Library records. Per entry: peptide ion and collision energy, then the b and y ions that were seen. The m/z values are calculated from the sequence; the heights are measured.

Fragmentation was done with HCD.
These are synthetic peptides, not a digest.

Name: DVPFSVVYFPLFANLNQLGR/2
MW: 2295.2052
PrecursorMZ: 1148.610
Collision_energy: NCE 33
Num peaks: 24
175.119 12 y1
215.103 4 b2
232.140 3 y2
312.155 6 b3
345.224 2 y3
459.224 3 b4
473.283 3 y4
546.256 6 b5
587.326 4 y5
645.324 6 b6
700.410 3 y6
744.393 2 b7
814.453 5 y7
885.490 8 y8
1032.558 8 y9
1054.524 1 b9
1145.643 4 y10
1242.695 100 y11
1389.764 42 y12
1552.827 44 y13
1651.896 28 y14
1750.964 5 y15
1837.996 4 y16
1985.064 1 y17

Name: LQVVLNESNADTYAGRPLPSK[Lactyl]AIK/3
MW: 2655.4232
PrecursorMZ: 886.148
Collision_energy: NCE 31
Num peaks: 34
147.113 24 y1
242.150 100 b2
260.197 9 y2
331.234 5 y3
341.218 63 b3
440.287 17 b4
531.350 1 y4
541.340 1 y9++
553.371 1 b5
605.369 3 y11++
618.382 2 y5
686.901 1 y12++
715.435 10 y6
737.425 2 y13++
794.938 6 y14++
796.456 3 b7
830.457 4 y15++
866.437 2 b16++
925.572 4 y8
930.994 14 y17++
971.505 5 b18++
995.516 13 y18++
1052.537 33 y19++
1063.547 2 b20++
1109.079 43 y20++
1138.694 6 y10
1158.613 32 y21++
1208.148 13 y22++
1209.731 2 y11
1372.795 2 y12
1473.842 4 y13
1588.869 4 y14
1659.906 1 y15
1773.949 1 y16

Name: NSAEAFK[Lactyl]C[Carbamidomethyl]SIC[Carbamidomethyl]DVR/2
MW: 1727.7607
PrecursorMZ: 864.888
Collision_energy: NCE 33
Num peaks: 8
175.119 38 y1
202.082 52 b2
273.119 37 b3
274.187 100 y2
389.214 13 y3
402.162 20 b4
473.199 10 b5
620.267 3 b6